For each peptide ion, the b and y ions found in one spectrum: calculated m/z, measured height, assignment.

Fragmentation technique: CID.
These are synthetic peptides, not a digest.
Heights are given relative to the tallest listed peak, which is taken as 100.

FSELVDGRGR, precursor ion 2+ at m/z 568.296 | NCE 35
-----
peak 175.119 / 1 (y1)
peak 232.140 / 8 (y2)
peak 235.108 / 7 (b2)
peak 280.649 / 3 (y5(2+))
peak 330.183 / 9 (y6(2+))
peak 364.150 / 12 (b3)
peak 386.725 / 47 (y7(2+))
peak 388.242 / 2 (y3)
peak 445.263 / 100 (y4)
peak 451.246 / 11 (y8(2+))
peak 477.234 / 20 (b4)
peak 494.762 / 14 (y9(2+))
peak 560.290 / 11 (y5)
peak 576.303 / 4 (b5)
peak 659.358 / 5 (y6)
peak 691.330 / 16 (b6)
peak 772.442 / 1 (y7)
peak 904.452 / 7 (b8)
peak 961.474 / 5 (b9)
-----

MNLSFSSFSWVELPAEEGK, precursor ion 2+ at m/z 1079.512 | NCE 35
-----
peak 333.177 / 3 (y3)
peak 359.175 / 3 (b3)
peak 446.207 / 4 (b4)
peak 462.219 / 4 (y4)
peak 486.256 / 1 (y9(2+))
peak 533.257 / 5 (y5)
peak 579.295 / 3 (y10(2+))
peak 593.275 / 4 (b5)
peak 630.309 / 100 (y6)
peak 680.307 / 4 (b6)
peak 696.346 / 3 (y12(2+))
peak 739.862 / 4 (y13(2+))
peak 743.393 / 31 (y7)
peak 767.339 / 5 (b7)
peak 783.378 / 6 (y14(2+))
peak 856.912 / 8 (y15(2+))
peak 872.436 / 40 (y8)
peak 900.428 / 3 (y16(2+))
peak 914.408 / 16 (b8)
peak 956.970 / 6 (y17(2+))
peak 971.504 / 38 (y9)
peak 1001.440 / 8 (b9)
peak 1013.991 / 11 (y18(2+))
peak 1157.584 / 20 (y10)
peak 1187.519 / 10 (b10)
peak 1244.616 / 26 (y11)
peak 1286.587 / 9 (b11)
peak 1391.684 / 12 (y12)
peak 1415.630 / 10 (b12)
peak 1478.716 / 9 (y13)
peak 1528.714 / 25 (b13)
peak 1565.748 / 10 (y14)
peak 1712.817 / 5 (y15)
peak 1799.849 / 3 (y16)
peak 1825.847 / 3 (b16)
peak 1954.889 / 3 (b17)
-----

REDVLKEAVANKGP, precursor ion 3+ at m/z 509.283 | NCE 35
-----
peak 173.092 / 11 (y2)
peak 201.093 / 1 (b3(2+))
peak 243.637 / 4 (y5(2+))
peak 293.171 / 3 (y6(2+))
peak 301.187 / 4 (y3)
peak 371.216 / 6 (b6(2+))
peak 393.211 / 2 (y8(2+))
peak 401.178 / 20 (b3)
peak 415.230 / 9 (y4)
peak 435.738 / 37 (b7(2+))
peak 457.259 / 14 (y9(2+))
peak 471.256 / 50 (b8(2+))
peak 486.267 / 34 (y5)
peak 500.246 / 21 (b4)
peak 520.790 / 7 (b9(2+))
peak 556.309 / 7 (b10(2+))
peak 563.335 / 17 (y11(2+))
peak 585.336 / 28 (y6)
peak 613.330 / 80 (b5)
peak 656.373 / 26 (y7)
peak 677.378 / 100 (b12(2+))
peak 705.889 / 26 (b13(2+))
peak 741.425 / 28 (b6)
peak 785.415 / 17 (y8)
peak 870.468 / 2 (b7)
peak 913.510 / 1 (y9)
peak 1040.573 / 1 (b9)
peak 1111.611 / 1 (b10)
-----

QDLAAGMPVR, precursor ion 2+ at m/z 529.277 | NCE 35
-----
peak 175.119 / 4 (y1)
peak 244.093 / 11 (b2)
peak 351.192 / 2 (y7(2+))
peak 357.177 / 19 (b3)
peak 371.240 / 94 (y3)
peak 407.734 / 3 (y8(2+))
peak 428.214 / 19 (b4)
peak 465.247 / 2 (y9(2+))
peak 499.251 / 18 (b5)
peak 502.281 / 19 (y4)
peak 556.273 / 3 (b6)
peak 559.302 / 100 (y5)
peak 630.339 / 66 (y6)
peak 687.313 / 16 (b7)
peak 701.376 / 37 (y7)
peak 814.460 / 19 (y8)
peak 883.434 / 3 (b9)
peak 929.487 / 2 (y9)
-----

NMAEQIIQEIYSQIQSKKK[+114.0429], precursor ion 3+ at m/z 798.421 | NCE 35
-----
peak 246.091 / 7 (b2)
peak 317.128 / 8 (b3)
peak 389.251 / 1 (y2)
peak 446.170 / 6 (b4)
peak 530.809 / 4 (y8(2+))
peak 574.229 / 4 (b5)
peak 604.378 / 2 (y4)
peak 612.341 / 5 (y9(2+))
peak 668.883 / 4 (y10(2+))
peak 687.313 / 10 (b6)
peak 732.436 / 4 (y5)
peak 733.404 / 8 (y11(2+))
peak 845.520 / 4 (y6)
peak 853.975 / 73 (y13(2+))
peak 910.517 / 16 (y14(2+))
peak 928.456 / 1 (b8)
peak 973.579 / 1 (y7)
peak 974.547 / 33 (y15(2+))
peak 1003.007 / 1 (b17(2+))
peak 1039.068 / 54 (y16(2+))
peak 1057.498 / 2 (b9)
peak 1060.611 / 2 (y8)
peak 1067.054 / 10 (b18(2+))
peak 1074.587 / 100 (y17(2+))
peak 1140.107 / 3 (y18(2+))
peak 1223.674 / 1 (y9)
-----

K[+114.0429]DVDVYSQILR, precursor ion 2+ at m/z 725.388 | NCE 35
-----
peak 288.203 / 8 (y2)
peak 358.172 / 17 (b2)
peak 401.287 / 12 (y3)
peak 439.758 / 2 (y7(2+))
peak 457.241 / 24 (b3)
peak 497.272 / 2 (y8(2+))
peak 525.249 / 2 (b8(2+))
peak 529.346 / 12 (y4)
peak 572.267 / 17 (b4)
peak 616.378 / 44 (y5)
peak 671.336 / 38 (b5)
peak 779.441 / 100 (y6)
peak 834.399 / 20 (b6)
peak 878.509 / 40 (y7)
peak 921.431 / 5 (b7)
peak 993.536 / 62 (y8)
peak 1049.490 / 7 (b8)
peak 1092.605 / 45 (y9)
peak 1162.574 / 9 (b9)
peak 1207.632 / 9 (y10)
peak 1275.658 / 9 (b10)
-----

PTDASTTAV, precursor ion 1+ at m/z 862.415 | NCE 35
-----
peak 314.135 / 26 (b3)
peak 385.172 / 42 (b4)
peak 391.219 / 2 (y4)
peak 472.204 / 26 (b5)
peak 478.251 / 2 (y5)
peak 549.288 / 8 (y6)
peak 573.251 / 12 (b6)
peak 664.315 / 5 (y7)
peak 674.299 / 48 (b7)
peak 745.336 / 100 (b8)
-----

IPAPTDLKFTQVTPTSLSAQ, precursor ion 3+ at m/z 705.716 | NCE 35
-----
peak 218.114 / 3 (y2)
peak 305.146 / 3 (y3)
peak 418.230 / 2 (y4)
peak 505.262 / 1 (y5)
peak 542.805 / 1 (b10(2+))
peak 595.309 / 3 (b6)
peak 606.309 / 1 (y6)
peak 606.835 / 3 (b11(2+))
peak 656.369 / 13 (b12(2+))
peak 804.410 / 5 (y8)
peak 805.943 / 5 (b15(2+))
peak 818.433 / 1 (y15(2+))
peak 836.488 / 1 (b8)
peak 849.459 / 8 (b16(2+))
peak 906.001 / 28 (b17(2+))
peak 949.517 / 27 (b18(2+))
peak 985.036 / 100 (b19(2+))
-----

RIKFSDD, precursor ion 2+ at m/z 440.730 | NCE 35
-----
peak 134.045 / 3 (y1)
peak 249.072 / 13 (y2)
peak 270.192 / 8 (b2)
peak 273.182 / 3 (b4(2+))
peak 316.698 / 9 (b5(2+))
peak 336.104 / 6 (y3)
peak 362.679 / 2 (y6(2+))
peak 374.211 / 100 (b6(2+))
peak 398.287 / 27 (b3)
peak 483.172 / 7 (y4)
peak 545.356 / 20 (b4)
peak 611.267 / 5 (y5)
peak 632.388 / 12 (b5)
peak 724.351 / 3 (y6)
peak 747.415 / 4 (b6)
-----

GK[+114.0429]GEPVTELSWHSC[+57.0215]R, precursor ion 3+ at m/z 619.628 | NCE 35
-----
peak 243.619 / 2 (b4(2+))
peak 280.124 / 2 (y4(2+))
peak 292.145 / 1 (b5(2+))
peak 300.167 / 12 (b2)
peak 335.150 / 2 (y2)
peak 357.188 / 2 (b3)
peak 373.164 / 3 (y5(2+))
peak 416.680 / 4 (y6(2+))
peak 422.182 / 8 (y3)
peak 473.222 / 8 (y7(2+))
peak 486.231 / 11 (b4)
peak 513.267 / 3 (b9(2+))
peak 537.743 / 3 (y8(2+))
peak 556.783 / 3 (b10(2+))
peak 559.241 / 16 (y4)
peak 583.283 / 5 (b5)
peak 588.267 / 8 (y9(2+))
peak 649.822 / 1 (b11(2+))
peak 682.352 / 2 (b6)
peak 686.327 / 42 (y11(2+))
peak 718.352 / 4 (b12(2+))
peak 745.320 / 7 (y5)
peak 750.849 / 11 (y12(2+))
peak 761.868 / 4 (b13(2+))
peak 779.359 / 100 (y13(2+))
peak 783.400 / 3 (b7)
peak 832.352 / 10 (y6)
peak 841.883 / 1 (b14(2+))
peak 912.442 / 2 (b8)
peak 945.436 / 4 (y7)
peak 1175.526 / 2 (y9)
-----

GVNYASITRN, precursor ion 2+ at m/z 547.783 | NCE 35
-----
peak 271.140 / 8 (b3)
peak 289.162 / 15 (y2)
peak 390.210 / 34 (y3)
peak 434.203 / 15 (b4)
peak 469.738 / 24 (y8(2+))
peak 481.756 / 65 (b9(2+))
peak 503.294 / 18 (y4)
peak 505.241 / 27 (b5)
peak 590.326 / 52 (y5)
peak 592.273 / 10 (b6)
peak 661.363 / 42 (y6)
peak 705.357 / 12 (b7)
peak 806.404 / 15 (b8)
peak 824.426 / 12 (y7)
peak 938.469 / 10 (y8)
peak 962.505 / 100 (b9)
-----

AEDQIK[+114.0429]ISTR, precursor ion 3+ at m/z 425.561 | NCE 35
-----
peak 175.119 / 7 (y1)
peak 182.103 / 1 (y3(2+))
peak 201.087 / 21 (b2)
peak 238.645 / 5 (y4(2+))
peak 276.167 / 9 (y2)
peak 316.114 / 6 (b3)
peak 359.714 / 100 (y5(2+))
peak 363.199 / 61 (y3)
peak 400.201 / 26 (b6(2+))
peak 416.256 / 47 (y6(2+))
peak 444.173 / 10 (b4)
peak 456.743 / 6 (b7(2+))
peak 476.283 / 83 (y4)
peak 480.285 / 6 (y7(2+))
peak 500.259 / 7 (b8(2+))
peak 537.799 / 67 (y8(2+))
peak 550.783 / 4 (b9(2+))
peak 557.257 / 38 (b5)
peak 602.320 / 7 (y9(2+))
peak 718.421 / 3 (y5)
peak 799.394 / 9 (b6)
peak 831.505 / 2 (y6)
-----

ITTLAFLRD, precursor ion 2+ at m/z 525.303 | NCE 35
-----
peak 215.139 / 13 (b2)
peak 290.146 / 12 (y2)
peak 316.187 / 3 (b3)
peak 367.713 / 1 (y6(2+))
peak 403.230 / 16 (y3)
peak 418.237 / 10 (y7(2+))
peak 429.271 / 9 (b4)
peak 458.784 / 100 (b8(2+))
peak 468.761 / 5 (y8(2+))
peak 500.308 / 19 (b5)
peak 550.298 / 43 (y4)
peak 621.336 / 46 (y5)
peak 647.376 / 7 (b6)
peak 734.420 / 14 (y6)
peak 760.460 / 8 (b7)
peak 835.467 / 48 (y7)
peak 916.561 / 3 (b8)
peak 936.515 / 4 (y8)
-----

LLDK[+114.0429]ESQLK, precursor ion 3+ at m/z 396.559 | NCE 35
-----
peak 147.113 / 2 (y1)
peak 227.175 / 14 (b2)
peak 238.147 / 1 (y4(2+))
peak 260.197 / 2 (y2)
peak 292.674 / 4 (b4(2+))
peak 342.202 / 4 (b3)
peak 357.195 / 6 (b5(2+))
peak 388.255 / 3 (y3)
peak 423.738 / 7 (y6(2+))
peak 464.740 / 1 (b7(2+))
peak 475.287 / 14 (y4)
peak 481.251 / 100 (y7(2+))
peak 521.282 / 1 (b8(2+))
peak 537.793 / 48 (y8(2+))
peak 604.330 / 7 (y5)
-----